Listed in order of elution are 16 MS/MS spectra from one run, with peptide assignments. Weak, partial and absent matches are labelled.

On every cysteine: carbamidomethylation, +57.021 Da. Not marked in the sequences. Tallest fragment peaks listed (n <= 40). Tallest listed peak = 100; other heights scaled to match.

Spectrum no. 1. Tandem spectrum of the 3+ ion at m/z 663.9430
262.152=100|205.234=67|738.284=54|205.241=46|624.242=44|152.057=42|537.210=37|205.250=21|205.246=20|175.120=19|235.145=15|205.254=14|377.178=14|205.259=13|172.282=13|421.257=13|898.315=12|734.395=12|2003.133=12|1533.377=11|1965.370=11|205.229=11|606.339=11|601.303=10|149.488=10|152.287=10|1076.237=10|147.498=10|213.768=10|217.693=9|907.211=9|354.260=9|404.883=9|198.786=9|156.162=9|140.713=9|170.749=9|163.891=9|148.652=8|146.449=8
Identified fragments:
y1 +R: 175.12
y2 +S: 262.15
y3 +D: 377.18
y4 +C: 537.21
y5 +S: 624.24
y6 +N: 738.28
y7 +C: 898.32
b4: 421.26
b6 +AN: 606.34
b7 +Q: 734.40
Candidate: IGIHANQENDCNSCDSR
Reliability: 0.99

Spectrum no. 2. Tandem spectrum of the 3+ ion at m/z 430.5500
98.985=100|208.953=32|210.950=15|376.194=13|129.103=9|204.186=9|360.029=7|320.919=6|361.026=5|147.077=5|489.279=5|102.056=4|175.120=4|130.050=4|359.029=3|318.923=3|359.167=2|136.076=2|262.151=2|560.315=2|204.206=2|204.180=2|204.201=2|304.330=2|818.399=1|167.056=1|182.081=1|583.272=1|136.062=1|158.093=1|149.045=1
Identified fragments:
y1 +R: 175.12
y2 +S: 262.15
y3 +N: 376.19
y4 +I: 489.28
y5 +A: 560.32
y7 +EE: 818.40
y1-NH3: 158.09
y3-NH3: 359.17
b5-H2O: 583.27
a1: 102.06
Candidate: EDVKEEAINSR
Reliability: 0.90

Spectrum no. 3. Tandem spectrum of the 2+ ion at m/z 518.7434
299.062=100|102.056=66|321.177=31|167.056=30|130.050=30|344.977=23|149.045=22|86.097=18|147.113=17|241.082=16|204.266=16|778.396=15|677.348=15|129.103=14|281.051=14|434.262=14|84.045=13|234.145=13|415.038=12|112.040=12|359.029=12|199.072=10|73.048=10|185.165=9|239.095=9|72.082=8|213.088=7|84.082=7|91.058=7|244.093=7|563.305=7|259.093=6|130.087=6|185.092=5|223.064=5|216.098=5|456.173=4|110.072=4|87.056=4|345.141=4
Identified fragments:
y1 +K: 147.11
y2 +S: 234.15
y3 +S: 321.18
y4 +L: 434.26
y5 +E: 563.31
y6 +N: 677.35
y7 +T: 778.40
b1 +(ac)-S: 130.05
b2 +E: 259.09
y1-H2O: 129.10
y1-NH3: 130.09
b2-H2O: 241.08
b4-H2O: 456.17
a1: 102.06
int(TN): 216.10
int(NE): 244.09
int(ETN): 345.14
E-H2O immonium: 84.05
K-NH3 immonium: 84.08
L/I immonium: 86.10
N immonium: 87.06
Candidate: (ac)-SETNELSSK
Reliability: 0.99

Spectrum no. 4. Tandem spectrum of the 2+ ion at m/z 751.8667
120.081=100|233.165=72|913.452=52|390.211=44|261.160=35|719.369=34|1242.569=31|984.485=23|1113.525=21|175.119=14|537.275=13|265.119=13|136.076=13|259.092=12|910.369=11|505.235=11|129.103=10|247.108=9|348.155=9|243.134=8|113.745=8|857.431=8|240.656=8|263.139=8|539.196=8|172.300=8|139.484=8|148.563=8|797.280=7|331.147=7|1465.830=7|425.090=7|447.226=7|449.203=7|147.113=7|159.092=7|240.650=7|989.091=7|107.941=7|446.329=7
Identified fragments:
y1 +R: 175.12
y4 +GGT: 390.21
y5 +D: 505.24
y7 +TI: 719.37
y9 +GH: 913.45
y10 +A: 984.49
y12 +EE: 1242.57
b2 +FL: 261.16
b10: 1113.53
a2: 233.17
int(LE): 243.13
int(EE): 259.09
F immonium: 120.08
Candidate: FLEEAGHTIDGGTR
Reliability: 0.99

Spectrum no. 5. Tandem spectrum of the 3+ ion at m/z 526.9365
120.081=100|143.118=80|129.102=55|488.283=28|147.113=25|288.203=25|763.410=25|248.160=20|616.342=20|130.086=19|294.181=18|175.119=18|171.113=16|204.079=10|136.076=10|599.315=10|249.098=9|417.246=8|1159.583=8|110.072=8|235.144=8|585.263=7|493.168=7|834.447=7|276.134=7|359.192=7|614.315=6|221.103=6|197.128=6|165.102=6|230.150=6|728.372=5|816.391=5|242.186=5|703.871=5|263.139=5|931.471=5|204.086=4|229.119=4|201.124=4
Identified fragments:
y1 +R: 175.12
y2 +I: 288.20
y3 +E: 417.25
y4 +A: 488.28
y5 +Q: 616.34
y6 +F: 763.41
y7 +A: 834.45
b2 +IK: 242.19
b5 +EEN: 614.32
b7 +MA: 816.39
y5-NH3: 599.32
int(FQ): 276.13
F immonium: 120.08
Candidate: IKEENMAFQAEIR
Reliability: 0.99

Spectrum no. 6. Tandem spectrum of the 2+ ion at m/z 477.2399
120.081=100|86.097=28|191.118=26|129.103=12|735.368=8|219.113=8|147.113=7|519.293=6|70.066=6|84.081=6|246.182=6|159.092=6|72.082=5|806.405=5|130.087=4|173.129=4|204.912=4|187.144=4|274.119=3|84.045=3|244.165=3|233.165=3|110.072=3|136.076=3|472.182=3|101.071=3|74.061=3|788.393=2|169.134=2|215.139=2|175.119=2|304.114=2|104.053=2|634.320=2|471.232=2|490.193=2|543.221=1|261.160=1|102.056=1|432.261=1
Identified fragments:
y1 +K: 147.11
y2 +V: 246.18
y3 +W: 432.26
y4 +S: 519.29
y5 +D: 634.32
y6 +T: 735.37
y7 +A: 806.41
b2 +FA: 219.11
y1-H2O: 129.10
y1-NH3: 130.09
y7-H2O: 788.39
a2: 191.12
int(SW): 274.12
int(TDS): 304.11
int(TDSW): 490.19
V immonium: 72.08
T immonium: 74.06
K-NH3 immonium: 84.08
F immonium: 120.08
W immonium: 159.09
Candidate: FATDSWVK
Reliability: 0.99

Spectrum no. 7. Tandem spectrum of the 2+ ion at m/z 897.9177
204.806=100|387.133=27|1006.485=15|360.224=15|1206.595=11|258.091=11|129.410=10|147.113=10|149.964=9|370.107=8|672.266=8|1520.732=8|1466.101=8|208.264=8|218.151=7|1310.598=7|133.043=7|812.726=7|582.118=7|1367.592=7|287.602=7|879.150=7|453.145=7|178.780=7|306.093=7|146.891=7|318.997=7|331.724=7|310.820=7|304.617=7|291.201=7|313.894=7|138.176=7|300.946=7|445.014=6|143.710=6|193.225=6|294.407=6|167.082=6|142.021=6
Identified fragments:
y1 +K: 147.11
y2 +A: 218.15
y4 +AA: 360.22
y10: 1006.49
y12 +TV: 1206.60
b2 +CP: 258.09
b3 +E: 387.13
b6-H2O: 672.27
a1: 133.04
Candidate: CPETTTVEMESAVAAAK
Reliability: 0.90

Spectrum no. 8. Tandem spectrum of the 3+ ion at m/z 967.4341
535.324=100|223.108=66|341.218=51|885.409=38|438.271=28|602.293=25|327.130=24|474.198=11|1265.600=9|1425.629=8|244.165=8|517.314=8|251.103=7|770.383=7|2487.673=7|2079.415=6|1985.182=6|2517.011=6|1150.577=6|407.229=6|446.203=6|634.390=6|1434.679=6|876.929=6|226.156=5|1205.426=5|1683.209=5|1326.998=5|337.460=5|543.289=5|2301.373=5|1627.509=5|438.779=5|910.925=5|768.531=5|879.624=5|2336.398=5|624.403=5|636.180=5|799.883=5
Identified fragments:
y2 +PK: 244.17
y3 +P: 341.22
y4 +P: 438.27
y5 +P: 535.32
y6 +V: 634.39
y11: 1150.58
y12 +D: 1265.60
y13 +C: 1425.63
b2 +SY: 251.10
y2-H2O: 226.16
a2: 223.11
int(PGGD): 327.13
int(PGGDF): 474.20
int(PGGDFK): 602.29
Candidate: SYPGGDFKPADPGWCDSNGEEVPPPPK
Reliability: 0.90

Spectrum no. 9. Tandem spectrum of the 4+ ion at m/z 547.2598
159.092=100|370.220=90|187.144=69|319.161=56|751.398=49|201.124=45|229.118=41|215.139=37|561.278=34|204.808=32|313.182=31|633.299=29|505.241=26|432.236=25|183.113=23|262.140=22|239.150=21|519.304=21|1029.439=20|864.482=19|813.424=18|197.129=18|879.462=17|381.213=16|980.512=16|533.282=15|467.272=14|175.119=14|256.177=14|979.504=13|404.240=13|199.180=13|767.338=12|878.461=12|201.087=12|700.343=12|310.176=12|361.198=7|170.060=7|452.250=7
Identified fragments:
y2 +DK: 262.14
y3 +G: 319.16
y4 +W: 505.24
y6 +GA: 633.30
y13(2+): 767.34
b2 +VR: 256.18
b3 +N: 370.22
b4 +P: 467.27
b2-NH3: 239.15
W immonium: 159.09
Candidate: VRNPWGNEREWEGAWGDK
Reliability: 0.90

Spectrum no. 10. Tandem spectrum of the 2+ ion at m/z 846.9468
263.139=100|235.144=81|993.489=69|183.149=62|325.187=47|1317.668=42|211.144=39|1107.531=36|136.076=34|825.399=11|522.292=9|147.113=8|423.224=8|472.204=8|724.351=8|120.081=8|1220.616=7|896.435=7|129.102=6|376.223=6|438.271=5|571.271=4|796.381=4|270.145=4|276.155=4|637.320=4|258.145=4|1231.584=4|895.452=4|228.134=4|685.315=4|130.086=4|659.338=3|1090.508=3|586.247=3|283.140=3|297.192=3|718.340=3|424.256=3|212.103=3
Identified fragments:
y1 +K: 147.11
y2 +E: 276.16
y3 +F: 423.22
y4 +V: 522.29
y5 +D: 637.32
y6 +S: 724.35
y7 +T: 825.40
y8 +A: 896.44
y9 +P: 993.49
y10 +N: 1107.53
y11 +I: 1220.62
y12 +P: 1317.67
y12(2+): 659.34
b2 +VY: 263.14
b3 +L: 376.22
y1-H2O: 129.10
y1-NH3: 130.09
y2-H2O: 258.15
y10-NH3: 1090.51
a2: 235.14
int(LP-CO): 183.15
int(LP): 211.14
int(NP): 212.10
int(IN): 228.13
int(PAT): 270.15
int(NPA): 283.14
int(PIN): 325.19
int(LPIN): 438.27
int(PATSD): 472.20
int(PATSDV): 571.27
F immonium: 120.08
Y immonium: 136.08
Candidate: VYLPINPATSDVFEK
Reliability: 0.99

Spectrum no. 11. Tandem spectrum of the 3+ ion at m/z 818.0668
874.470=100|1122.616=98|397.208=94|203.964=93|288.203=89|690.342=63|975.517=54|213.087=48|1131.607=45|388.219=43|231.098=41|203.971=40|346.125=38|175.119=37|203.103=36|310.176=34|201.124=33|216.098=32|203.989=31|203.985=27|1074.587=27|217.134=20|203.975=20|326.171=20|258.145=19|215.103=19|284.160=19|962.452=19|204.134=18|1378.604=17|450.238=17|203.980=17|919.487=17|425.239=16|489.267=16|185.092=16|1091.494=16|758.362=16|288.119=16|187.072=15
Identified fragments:
y1 +R: 175.12
y2 +I: 288.20
y6: 690.34
b2 +TE: 231.10
b3 +D: 346.13
b2-H2O: 213.09
a2: 203.10
int(AES): 288.12
Candidate: TEDYVIVNTPPFAESVTEGDIR
Reliability: 0.60

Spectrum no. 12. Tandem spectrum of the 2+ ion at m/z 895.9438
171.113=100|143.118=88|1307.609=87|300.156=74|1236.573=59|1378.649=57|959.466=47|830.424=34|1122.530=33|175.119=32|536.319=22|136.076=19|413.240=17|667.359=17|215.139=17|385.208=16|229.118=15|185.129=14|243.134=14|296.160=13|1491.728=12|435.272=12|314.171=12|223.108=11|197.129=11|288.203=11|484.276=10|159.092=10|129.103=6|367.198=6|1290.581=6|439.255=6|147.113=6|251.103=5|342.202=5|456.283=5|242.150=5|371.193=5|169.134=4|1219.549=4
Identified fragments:
y1 +R: 175.12
y2 +I: 288.20
y3 +F: 435.27
y4 +T: 536.32
y5 +M: 667.36
y6 +Y: 830.42
y7 +E: 959.47
y8 +Y: 1122.53
y9 +N: 1236.57
y10 +A: 1307.61
y11 +A: 1378.65
y12 +L: 1491.73
b2 +AV: 171.11
b3 +E: 300.16
b4 +L: 413.24
b5 +A: 484.28
y9-NH3: 1219.55
y10-NH3: 1290.58
a2: 143.12
a5: 456.28
int(LA): 185.13
int(EL-CO): 215.14
int(VE): 229.12
int(EL): 243.13
int(ELA-H2O): 296.16
int(ELA): 314.17
int(VEL): 342.20
int(ELAA): 385.21
Y immonium: 136.08
Candidate: AVELAANYEYMTFIR
Reliability: 0.99

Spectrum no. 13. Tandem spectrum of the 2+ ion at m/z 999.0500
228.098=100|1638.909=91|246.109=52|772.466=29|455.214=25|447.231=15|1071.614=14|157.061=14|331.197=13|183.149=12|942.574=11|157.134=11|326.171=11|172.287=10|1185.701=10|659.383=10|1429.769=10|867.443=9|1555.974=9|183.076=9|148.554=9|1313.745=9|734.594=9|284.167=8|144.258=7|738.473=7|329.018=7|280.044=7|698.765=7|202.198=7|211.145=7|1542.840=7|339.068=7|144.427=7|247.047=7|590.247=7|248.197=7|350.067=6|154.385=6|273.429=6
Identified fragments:
y5: 447.23
y7 +LV: 659.38
y8 +I: 772.47
y10 +AV: 942.57
y11 +E: 1071.61
y13 +EI: 1313.75
y16 +PLD: 1638.91
b3 +SSA: 246.11
b2-H2O: 157.06
b3-H2O: 228.10
int(IP-CO): 183.15
int(IP): 211.15
int(PLD): 326.17
int(PLDE): 455.21
Candidate: SSAIPLDEIEAVILVGGGTR
Reliability: 0.90

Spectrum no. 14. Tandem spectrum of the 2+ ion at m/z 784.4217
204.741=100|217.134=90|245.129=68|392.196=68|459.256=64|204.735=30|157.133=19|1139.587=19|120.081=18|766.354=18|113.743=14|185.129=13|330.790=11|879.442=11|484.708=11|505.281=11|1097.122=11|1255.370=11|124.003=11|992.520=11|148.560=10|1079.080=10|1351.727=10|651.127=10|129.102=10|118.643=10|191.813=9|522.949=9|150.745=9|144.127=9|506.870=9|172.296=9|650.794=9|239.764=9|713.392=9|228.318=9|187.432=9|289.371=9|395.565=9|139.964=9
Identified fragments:
y4: 459.26
y6 +FC: 766.35
y7 +L: 879.44
y8 +L: 992.52
y9 +F: 1139.59
b2 +AL: 185.13
y1-H2O: 129.10
a2: 157.13
int(PFF): 392.20
int(LPFF): 505.28
F immonium: 120.08
Candidate: ALPFFLLFCPQSK
Reliability: 0.99

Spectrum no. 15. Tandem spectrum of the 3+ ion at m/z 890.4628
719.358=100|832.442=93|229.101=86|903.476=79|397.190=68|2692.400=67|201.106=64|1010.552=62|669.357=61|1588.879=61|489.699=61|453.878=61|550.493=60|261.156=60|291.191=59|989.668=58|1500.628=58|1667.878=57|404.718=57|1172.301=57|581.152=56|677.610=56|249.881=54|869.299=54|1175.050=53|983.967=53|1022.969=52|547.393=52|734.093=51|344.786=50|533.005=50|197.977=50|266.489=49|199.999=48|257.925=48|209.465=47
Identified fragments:
y2 +NK: 261.16
y6: 719.36
y7 +I: 832.44
y8 +A: 903.48
b6: 669.36
b9 +EVL: 1010.55
Candidate: AQEQVLEVLPMVSEVNAISEELNK
Reliability: 0.90

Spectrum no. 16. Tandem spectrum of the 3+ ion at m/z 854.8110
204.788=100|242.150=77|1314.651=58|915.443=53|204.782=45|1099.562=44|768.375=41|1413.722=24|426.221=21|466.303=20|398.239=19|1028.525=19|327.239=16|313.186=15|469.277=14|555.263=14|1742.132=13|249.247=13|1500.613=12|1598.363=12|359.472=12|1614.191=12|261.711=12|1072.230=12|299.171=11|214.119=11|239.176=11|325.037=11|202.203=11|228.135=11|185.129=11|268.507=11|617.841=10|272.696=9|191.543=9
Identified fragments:
y4: 426.22
y5 +E: 555.26
y7 +NV: 768.38
y8 +F: 915.44
y9 +L: 1028.53
y10 +A: 1099.56
y12 +NT: 1314.65
y13 +V: 1413.72
b2 +LA: 185.13
b3 +G: 242.15
int(VN): 214.12
int(GIG): 228.14
int(AGIG): 299.17
int(VVN): 313.19
Candidate: LAGIGVGLAALGGVVNTALFNVEGGHR
Reliability: 0.90

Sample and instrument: Digestion: trypsin. Recorded on Q Exactive.